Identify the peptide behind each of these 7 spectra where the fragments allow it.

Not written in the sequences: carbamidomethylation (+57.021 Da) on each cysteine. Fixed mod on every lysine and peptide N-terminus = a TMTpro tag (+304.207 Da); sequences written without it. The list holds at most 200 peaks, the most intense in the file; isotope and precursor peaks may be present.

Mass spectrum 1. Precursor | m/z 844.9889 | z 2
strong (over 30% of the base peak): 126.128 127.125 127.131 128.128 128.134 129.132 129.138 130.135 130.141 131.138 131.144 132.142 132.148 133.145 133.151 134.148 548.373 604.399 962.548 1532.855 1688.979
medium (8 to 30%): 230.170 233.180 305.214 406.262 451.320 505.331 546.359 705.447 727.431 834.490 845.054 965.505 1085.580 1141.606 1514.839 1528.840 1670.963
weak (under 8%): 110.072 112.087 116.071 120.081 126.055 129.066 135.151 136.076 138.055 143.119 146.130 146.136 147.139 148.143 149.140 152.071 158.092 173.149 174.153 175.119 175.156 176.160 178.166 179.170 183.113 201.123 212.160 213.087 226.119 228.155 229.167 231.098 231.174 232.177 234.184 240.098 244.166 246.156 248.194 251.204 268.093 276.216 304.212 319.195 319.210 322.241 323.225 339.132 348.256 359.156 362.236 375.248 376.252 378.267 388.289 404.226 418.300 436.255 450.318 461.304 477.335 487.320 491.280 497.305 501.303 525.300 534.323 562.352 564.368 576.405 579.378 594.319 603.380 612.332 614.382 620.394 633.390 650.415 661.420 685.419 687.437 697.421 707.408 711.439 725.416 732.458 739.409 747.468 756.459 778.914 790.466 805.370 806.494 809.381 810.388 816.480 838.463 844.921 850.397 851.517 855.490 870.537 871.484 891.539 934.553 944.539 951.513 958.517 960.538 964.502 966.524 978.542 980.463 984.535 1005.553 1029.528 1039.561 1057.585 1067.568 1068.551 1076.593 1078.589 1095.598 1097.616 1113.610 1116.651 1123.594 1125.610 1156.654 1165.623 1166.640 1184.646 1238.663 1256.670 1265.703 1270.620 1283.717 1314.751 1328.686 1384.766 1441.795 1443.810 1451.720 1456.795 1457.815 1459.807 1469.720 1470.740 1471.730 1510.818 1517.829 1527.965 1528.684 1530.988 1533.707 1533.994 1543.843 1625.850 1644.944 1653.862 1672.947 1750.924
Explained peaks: no assignments
Potential peptides: no confident match

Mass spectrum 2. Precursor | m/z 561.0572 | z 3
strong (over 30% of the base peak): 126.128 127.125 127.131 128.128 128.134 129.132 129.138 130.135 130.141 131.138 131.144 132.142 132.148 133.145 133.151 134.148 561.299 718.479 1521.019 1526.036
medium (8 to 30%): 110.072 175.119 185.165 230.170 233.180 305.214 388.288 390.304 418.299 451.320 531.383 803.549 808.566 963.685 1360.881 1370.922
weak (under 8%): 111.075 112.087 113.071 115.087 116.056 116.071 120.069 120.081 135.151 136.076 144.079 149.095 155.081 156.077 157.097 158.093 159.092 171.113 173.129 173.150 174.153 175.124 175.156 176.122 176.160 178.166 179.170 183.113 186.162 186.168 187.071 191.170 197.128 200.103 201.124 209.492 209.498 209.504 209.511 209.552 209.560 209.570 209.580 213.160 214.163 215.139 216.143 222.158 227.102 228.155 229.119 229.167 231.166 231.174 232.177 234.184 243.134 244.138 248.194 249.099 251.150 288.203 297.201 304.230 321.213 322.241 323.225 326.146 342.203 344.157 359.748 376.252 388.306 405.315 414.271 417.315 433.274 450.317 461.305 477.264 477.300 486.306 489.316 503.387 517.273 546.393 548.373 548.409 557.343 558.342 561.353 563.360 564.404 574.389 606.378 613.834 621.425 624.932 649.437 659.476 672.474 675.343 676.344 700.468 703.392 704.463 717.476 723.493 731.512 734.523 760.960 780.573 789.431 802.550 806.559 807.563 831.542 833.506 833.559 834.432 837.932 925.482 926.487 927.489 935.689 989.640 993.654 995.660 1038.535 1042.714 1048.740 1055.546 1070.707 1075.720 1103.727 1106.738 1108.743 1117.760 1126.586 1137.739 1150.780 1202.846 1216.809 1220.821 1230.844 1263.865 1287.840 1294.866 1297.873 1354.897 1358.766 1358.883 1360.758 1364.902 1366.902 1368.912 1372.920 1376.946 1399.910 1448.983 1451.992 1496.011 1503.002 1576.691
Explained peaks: 451.320 [y1], 564.404 [y2], 621.425 [y3], 718.479 [y4], 1150.780 [y5], 1263.865 [y6], 418.299 [b1], 531.383 [b2], 963.685 [b3], 1117.760 [b5], 1230.844 [b6], 546.393 [y2-H2O], 700.468 [y4-H2O], 390.304 [a1], 503.387 [a2], 935.689 [a3], 1202.846 [a6], 305.214 [intact tag], 126.128 [reporter], 127.125 [reporter], 127.131 [reporter], 128.128 [reporter], 128.134 [reporter], 129.132 [reporter], 129.138 [reporter], 130.135 [reporter], 130.141 [reporter], 131.138 [reporter], 131.144 [reporter], 132.142 [reporter], 132.148 [reporter], 133.145 [reporter], 133.151 [reporter], 134.148 [reporter], 135.151 [reporter]
Potential peptides:
1. ILKPGIK (near certain, 99%)

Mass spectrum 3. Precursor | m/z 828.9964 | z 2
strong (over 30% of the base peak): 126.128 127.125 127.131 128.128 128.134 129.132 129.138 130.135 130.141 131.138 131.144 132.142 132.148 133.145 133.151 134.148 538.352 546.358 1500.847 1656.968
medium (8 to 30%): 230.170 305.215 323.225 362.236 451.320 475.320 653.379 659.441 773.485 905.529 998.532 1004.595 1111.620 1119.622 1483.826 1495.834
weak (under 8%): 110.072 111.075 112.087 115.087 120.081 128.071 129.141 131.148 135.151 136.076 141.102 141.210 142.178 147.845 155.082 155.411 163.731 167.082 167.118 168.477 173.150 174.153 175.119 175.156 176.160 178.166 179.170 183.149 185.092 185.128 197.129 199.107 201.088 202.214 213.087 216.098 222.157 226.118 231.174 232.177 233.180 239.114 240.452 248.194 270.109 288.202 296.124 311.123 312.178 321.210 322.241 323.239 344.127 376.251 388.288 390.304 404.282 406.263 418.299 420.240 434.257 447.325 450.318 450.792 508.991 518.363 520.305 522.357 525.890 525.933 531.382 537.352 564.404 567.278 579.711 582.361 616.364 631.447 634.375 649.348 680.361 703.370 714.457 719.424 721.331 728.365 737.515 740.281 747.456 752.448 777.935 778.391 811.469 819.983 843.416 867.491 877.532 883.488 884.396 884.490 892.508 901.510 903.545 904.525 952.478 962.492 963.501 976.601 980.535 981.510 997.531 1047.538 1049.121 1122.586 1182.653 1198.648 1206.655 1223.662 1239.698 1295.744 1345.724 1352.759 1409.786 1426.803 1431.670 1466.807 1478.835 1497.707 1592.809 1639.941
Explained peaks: 451.320 [y1], 538.352 [y2], 653.379 [y3], 752.448 [y4], 883.488 [y5], 997.531 [y6], 362.236 [b1], 475.320 [b2], 546.358 [b3], 659.441 [b4], 773.485 [b5], 904.525 [b6], 447.325 [a2], 518.363 [a3], 631.447 [a4], 305.215 [intact tag], 126.128 [reporter], 127.125 [reporter], 127.131 [reporter], 128.128 [reporter], 128.134 [reporter], 129.132 [reporter], 129.138 [reporter], 129.141 [reporter], 130.135 [reporter], 130.141 [reporter], 131.138 [reporter], 131.144 [reporter], 131.148 [reporter], 132.142 [reporter], 132.148 [reporter], 133.145 [reporter], 133.151 [reporter], 134.148 [reporter], 135.151 [reporter], 884.490 [y5 M+1], 905.529 [b6 M+1], 998.532 [y6 M+1]
Potential peptides:
1. GLAINMVDSK at M+1 (very likely, 90%)

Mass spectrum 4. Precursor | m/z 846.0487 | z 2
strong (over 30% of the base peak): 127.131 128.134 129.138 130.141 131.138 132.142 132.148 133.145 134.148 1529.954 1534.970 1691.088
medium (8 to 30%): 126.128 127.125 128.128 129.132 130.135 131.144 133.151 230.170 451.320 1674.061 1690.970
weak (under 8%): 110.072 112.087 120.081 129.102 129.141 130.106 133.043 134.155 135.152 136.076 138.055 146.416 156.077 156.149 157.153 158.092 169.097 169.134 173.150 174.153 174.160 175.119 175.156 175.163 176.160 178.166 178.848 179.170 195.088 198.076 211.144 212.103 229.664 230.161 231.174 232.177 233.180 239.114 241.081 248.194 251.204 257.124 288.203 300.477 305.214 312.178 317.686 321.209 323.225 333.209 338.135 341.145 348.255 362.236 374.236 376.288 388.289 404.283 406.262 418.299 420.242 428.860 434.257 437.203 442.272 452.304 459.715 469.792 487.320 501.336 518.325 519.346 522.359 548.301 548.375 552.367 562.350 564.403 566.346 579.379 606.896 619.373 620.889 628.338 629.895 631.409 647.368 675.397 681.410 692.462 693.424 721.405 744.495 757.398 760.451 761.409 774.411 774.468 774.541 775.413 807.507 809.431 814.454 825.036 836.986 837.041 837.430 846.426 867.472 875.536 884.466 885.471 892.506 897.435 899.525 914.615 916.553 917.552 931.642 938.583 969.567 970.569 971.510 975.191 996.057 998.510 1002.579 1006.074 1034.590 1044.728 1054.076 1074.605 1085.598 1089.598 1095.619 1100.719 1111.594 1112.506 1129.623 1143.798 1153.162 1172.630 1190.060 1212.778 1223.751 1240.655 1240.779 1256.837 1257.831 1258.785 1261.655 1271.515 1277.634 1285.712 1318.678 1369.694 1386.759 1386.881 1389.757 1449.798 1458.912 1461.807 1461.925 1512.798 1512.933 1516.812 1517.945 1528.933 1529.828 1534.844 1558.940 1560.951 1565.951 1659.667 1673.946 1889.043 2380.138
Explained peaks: 451.320 [y1], 564.403 [y2], 774.541 [y4], 1256.837 [y8], 434.257 [b1], 548.301 [b2], 647.368 [b3], 760.451 [b4], 916.553 [b5], 899.525 [b5-NH3], 406.262 [a1], 619.373 [a3], 837.041 [p-NH3^2], 112.087 [immonium R-NH3], 305.214 [intact tag], 126.128 [reporter], 127.125 [reporter], 127.131 [reporter], 128.128 [reporter], 128.134 [reporter], 129.132 [reporter], 129.138 [reporter], 129.141 [reporter], 130.135 [reporter], 130.141 [reporter], 131.138 [reporter], 131.144 [reporter], 132.142 [reporter], 132.148 [reporter], 133.145 [reporter], 133.151 [reporter], 134.148 [reporter], 134.155 [reporter], 135.152 [reporter], 917.552 [b5 M+1], 1257.831 [y8 M+1]
Potential peptides:
1. ENVIRPILK at M+1 (likely, 80%)

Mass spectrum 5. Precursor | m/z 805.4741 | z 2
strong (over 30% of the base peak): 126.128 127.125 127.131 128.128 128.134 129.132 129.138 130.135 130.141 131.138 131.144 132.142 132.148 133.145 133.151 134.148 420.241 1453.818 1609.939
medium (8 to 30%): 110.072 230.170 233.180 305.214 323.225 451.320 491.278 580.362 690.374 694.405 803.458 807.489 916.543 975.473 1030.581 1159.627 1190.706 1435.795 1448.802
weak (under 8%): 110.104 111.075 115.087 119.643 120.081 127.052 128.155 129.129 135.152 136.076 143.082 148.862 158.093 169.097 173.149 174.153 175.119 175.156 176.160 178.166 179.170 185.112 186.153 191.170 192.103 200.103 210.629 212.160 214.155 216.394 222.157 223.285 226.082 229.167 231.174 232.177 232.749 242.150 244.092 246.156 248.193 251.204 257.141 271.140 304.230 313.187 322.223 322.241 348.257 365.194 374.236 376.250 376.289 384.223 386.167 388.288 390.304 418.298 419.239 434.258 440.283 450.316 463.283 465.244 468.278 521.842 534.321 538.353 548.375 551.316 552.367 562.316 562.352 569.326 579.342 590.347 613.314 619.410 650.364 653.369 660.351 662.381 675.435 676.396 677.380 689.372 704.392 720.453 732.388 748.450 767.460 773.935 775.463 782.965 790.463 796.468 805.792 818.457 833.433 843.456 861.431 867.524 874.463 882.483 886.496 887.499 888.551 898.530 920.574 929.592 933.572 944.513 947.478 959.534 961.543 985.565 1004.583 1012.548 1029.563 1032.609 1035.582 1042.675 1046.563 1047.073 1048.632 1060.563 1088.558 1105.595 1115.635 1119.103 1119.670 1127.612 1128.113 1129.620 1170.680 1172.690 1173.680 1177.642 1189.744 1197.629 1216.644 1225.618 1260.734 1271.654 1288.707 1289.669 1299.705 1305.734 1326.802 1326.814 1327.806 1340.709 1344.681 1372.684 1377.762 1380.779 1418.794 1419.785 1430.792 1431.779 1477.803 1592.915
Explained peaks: 451.320 [y1], 580.362 [y2], 694.405 [y3], 807.489 [y4], 920.574 [y5], 1048.632 [y6], 1119.670 [y7], 1190.706 [y8], 420.241 [b1], 491.278 [b2], 562.316 [b3], 690.374 [b4], 803.458 [b5], 916.543 [b6], 1030.581 [b7], 1159.627 [b8], 562.352 [y2-H2O], 676.396 [y3-H2O], 677.380 [y3-NH3], 790.463 [y4-NH3], 1172.690 [y8-H2O], 1173.680 [y8-NH3], 898.530 [b6-H2O], 463.283 [a2], 534.321 [a3], 662.381 [a4], 775.463 [a5], 888.551 [a6], 796.468 [p-H2O^2], 1609.939 [p], 115.087 [int AA-CO], 143.082 [int AA], 200.103 [int AQ], 214.155 [int QI-CO], 226.082 [int NE-H2O], 242.150 [int QI], 244.092 [int NE], 271.140 [int AAQ], 313.187 [int AQI], 384.223 [int AAQI], 305.214 [intact tag], 126.128 [reporter], 127.125 [reporter], 127.131 [reporter], 128.128 [reporter], 128.134 [reporter], 129.129 [reporter], 129.132 [reporter], 129.138 [reporter], 130.135 [reporter], 130.141 [reporter], 131.138 [reporter], 131.144 [reporter], 132.142 [reporter], 132.148 [reporter], 133.145 [reporter], 133.151 [reporter], 134.148 [reporter], 135.152 [reporter]
Potential peptides:
1. N[Deamidated]AAQILNEK (near certain, 99%)

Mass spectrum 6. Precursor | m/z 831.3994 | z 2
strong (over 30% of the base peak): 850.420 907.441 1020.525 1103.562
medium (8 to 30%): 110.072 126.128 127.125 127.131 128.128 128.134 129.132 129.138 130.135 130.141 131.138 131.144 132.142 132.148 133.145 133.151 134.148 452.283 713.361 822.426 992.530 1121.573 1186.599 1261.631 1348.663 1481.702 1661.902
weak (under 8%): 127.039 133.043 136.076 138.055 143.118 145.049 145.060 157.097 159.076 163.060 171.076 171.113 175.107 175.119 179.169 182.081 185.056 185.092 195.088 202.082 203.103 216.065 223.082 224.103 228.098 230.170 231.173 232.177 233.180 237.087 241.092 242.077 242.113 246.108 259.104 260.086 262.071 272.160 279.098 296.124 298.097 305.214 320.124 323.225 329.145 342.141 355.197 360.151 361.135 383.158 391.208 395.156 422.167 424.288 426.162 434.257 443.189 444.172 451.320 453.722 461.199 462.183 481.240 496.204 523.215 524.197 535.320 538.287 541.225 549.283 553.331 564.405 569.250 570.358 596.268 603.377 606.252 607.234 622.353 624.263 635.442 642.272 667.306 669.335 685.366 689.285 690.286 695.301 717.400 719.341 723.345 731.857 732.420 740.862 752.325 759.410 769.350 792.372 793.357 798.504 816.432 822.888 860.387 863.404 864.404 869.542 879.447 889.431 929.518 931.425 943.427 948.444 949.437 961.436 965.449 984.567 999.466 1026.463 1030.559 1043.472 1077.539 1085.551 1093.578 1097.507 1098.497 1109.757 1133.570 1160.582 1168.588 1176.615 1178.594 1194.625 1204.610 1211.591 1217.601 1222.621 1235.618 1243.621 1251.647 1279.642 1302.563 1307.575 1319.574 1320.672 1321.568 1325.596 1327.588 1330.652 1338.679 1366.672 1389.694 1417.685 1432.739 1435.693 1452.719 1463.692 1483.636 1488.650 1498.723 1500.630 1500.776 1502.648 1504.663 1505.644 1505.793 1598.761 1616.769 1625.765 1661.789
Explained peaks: 182.081 [y1], 296.124 [y2], 383.158 [y3], 541.225 [y5], 642.272 [y6], 949.437 [y9], 452.283 [b1], 553.331 [b2], 713.361 [b3], 850.420 [b4], 907.441 [b5], 1020.525 [b6], 1121.573 [b7], 1222.621 [b8], 1279.642 [b9], 1366.672 [b10], 740.862 [b11^2], 279.098 [y2-NH3], 422.167 [y4-H2O], 523.215 [y5-H2O], 524.197 [y5-NH3], 624.263 [y6-H2O], 931.425 [y9-H2O], 535.320 [b2-H2O], 889.431 [b5-H2O], 1103.562 [b7-H2O], 1204.610 [b8-H2O], 1261.631 [b9-H2O], 1348.663 [b10-H2O], 1463.692 [b11-NH3], 731.857 [b11-H2O^2], 424.288 [a1], 685.366 [a3], 822.426 [a4], 879.447 [a5], 992.530 [a6], 1093.578 [a7], 1194.625 [a8], 1251.647 [a9], 1338.679 [a10], 822.888 [p-NH3^2], 1661.789 [p], 143.118 [int GL-CO], 145.060 [int GS], 159.076 [int TG], 171.113 [int GL], 175.107 [int TT-CO], 185.092 [int TT-H2O], 195.088 [int HG], 202.082 [int SN], 203.103 [int TT], 228.098 [int TGS-H2O], 241.092 [int GSN-H2O], 246.108 [int TGS], 259.104 [int GSN], 272.160 [int GLT], 298.097 [int CH], 360.151 [int TGSN], 110.072 [immonium H], 133.043 [immonium C(cam)], 136.076 [immonium Y], 305.214 [intact tag], 126.128 [reporter], 127.125 [reporter], 127.131 [reporter], 128.128 [reporter], 128.134 [reporter], 129.132 [reporter], 129.138 [reporter], 130.135 [reporter], 130.141 [reporter], 131.138 [reporter], 131.144 [reporter], 132.142 [reporter], 132.148 [reporter], 133.145 [reporter], 133.151 [reporter], 134.148 [reporter]
Potential peptides:
1. FTCHGLTTGSNY (near certain, 99%)

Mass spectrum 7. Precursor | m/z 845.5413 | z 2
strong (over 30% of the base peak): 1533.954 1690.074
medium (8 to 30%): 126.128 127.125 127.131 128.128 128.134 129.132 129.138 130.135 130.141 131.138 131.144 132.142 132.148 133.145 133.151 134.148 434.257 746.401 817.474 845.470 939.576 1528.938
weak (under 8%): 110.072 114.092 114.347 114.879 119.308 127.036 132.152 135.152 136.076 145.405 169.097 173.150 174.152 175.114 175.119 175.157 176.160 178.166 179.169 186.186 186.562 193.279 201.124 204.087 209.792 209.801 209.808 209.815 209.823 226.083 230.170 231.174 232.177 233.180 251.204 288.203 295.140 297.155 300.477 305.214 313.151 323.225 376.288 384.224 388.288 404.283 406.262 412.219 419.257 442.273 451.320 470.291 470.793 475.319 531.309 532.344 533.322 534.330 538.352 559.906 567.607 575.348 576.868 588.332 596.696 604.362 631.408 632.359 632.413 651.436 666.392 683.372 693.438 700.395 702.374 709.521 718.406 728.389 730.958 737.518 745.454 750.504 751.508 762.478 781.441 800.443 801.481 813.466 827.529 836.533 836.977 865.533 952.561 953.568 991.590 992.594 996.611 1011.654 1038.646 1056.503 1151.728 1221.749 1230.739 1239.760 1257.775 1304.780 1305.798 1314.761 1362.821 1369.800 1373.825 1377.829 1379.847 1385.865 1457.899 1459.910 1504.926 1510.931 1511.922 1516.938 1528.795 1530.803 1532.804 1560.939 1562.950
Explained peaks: 451.320 [y1], 538.352 [y2], 651.436 [y3], 750.504 [y4], 865.533 [y5], 952.561 [y6], 737.518 [b1], 939.576 [b3], 1038.646 [b4], 1151.728 [b5], 709.521 [a1], 836.533 [p-NH3^2], 305.214 [intact tag], 126.128 [reporter], 127.125 [reporter], 127.131 [reporter], 128.128 [reporter], 128.134 [reporter], 129.132 [reporter], 129.138 [reporter], 130.135 [reporter], 130.141 [reporter], 131.138 [reporter], 131.144 [reporter], 132.142 [reporter], 132.148 [reporter], 132.152 [reporter], 133.145 [reporter], 133.151 [reporter], 134.148 [reporter], 135.152 [reporter], 751.508 [y4 M+1], 953.568 [y6 M+1]
Potential peptides:
1. KSDVLSK at M+1 (likely, 75%)

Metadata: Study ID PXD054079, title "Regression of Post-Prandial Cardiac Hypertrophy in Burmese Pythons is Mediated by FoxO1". The sample comes from Python bivittatus. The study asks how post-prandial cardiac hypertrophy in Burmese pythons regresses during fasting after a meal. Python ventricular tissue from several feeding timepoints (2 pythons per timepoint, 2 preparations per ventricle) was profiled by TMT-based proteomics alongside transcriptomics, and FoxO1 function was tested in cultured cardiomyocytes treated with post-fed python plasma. Proteolysis: trypsin. The instrument in this experiment was Q Exactive HF-X. The peak lists were processed by MaxQuant, which moves fragments of known charge to their 1+ m/z.